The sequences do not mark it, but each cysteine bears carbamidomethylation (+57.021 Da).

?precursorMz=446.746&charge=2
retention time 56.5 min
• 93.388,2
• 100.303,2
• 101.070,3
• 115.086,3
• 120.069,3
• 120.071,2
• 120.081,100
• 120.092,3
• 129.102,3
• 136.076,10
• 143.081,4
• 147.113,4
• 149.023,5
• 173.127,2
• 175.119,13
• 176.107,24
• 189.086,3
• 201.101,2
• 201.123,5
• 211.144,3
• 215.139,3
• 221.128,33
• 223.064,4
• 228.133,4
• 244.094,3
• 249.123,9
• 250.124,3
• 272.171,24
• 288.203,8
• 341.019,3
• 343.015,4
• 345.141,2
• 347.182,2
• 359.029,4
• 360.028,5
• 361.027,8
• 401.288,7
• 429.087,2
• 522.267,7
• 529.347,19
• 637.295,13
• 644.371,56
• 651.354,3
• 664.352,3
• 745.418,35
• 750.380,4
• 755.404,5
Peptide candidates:
1) FTDQLIR (prob. 99%)
PTMs: none
Theoretical neutral mass: 891.4814 Da
Measured neutral mass: 891.477 Da
Residues whose order the peaks leave open: none
Matched peaks:
y1: 175.119
y2: 288.203
y3: 401.288
y4: 529.347
y5: 644.371
y6: 745.418
b2: 249.123
a2: 221.128
internal DQ: 244.094
internal TDQ: 345.141
Q immonium: 101.070
F immonium: 120.081

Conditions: Sample species: Cricetulus griseus. Sample conditions: strain: CHO-K1 (monoclonal antibody producing); material: cells; medium: SFM-II; treatment: 37 °C (no shift). Proteolysis: trypsin. Fragmentation: HCD; instrument: Orbitrap Eclipse.